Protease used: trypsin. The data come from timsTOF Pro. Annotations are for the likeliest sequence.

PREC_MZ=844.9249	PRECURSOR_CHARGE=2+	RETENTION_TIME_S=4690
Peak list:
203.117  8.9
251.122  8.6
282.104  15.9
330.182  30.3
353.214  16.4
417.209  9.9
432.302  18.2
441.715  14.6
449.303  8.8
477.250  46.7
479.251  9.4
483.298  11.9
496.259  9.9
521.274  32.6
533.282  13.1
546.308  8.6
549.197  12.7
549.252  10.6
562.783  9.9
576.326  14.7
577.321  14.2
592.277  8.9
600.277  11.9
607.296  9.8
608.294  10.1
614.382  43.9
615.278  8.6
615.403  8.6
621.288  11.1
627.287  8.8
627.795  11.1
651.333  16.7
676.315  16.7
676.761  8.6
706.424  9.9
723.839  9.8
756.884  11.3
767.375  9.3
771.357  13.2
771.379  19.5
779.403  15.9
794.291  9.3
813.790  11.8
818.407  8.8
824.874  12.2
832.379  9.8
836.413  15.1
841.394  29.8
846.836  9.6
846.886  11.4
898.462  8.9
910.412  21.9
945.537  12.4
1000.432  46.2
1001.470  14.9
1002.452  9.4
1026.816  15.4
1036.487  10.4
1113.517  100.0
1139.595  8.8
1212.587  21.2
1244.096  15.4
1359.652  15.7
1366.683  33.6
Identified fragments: 203.117 (a2); 330.182 (b3); 417.209 (y4-NH3); 477.250 (b4); 521.274 (y5); 576.326 (b5); 771.357 (y7); 779.403 (y14^2+); 836.413 (parent-NH3^2+); 1000.432 (y9); 1113.517 (y10); 1212.587 (y11); 1359.652 (y12)
Match: MVVFVIDNSYSMVGK
Confidence in the match: 0.99
Molecular formula: C76H121N17O22S2
Calculated monoisotopic mass: 1687.8314 Da
Error: +2.3 ppm
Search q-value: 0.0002
Order not shown by the fragments: D7-N8, S9-Y10, S11-K15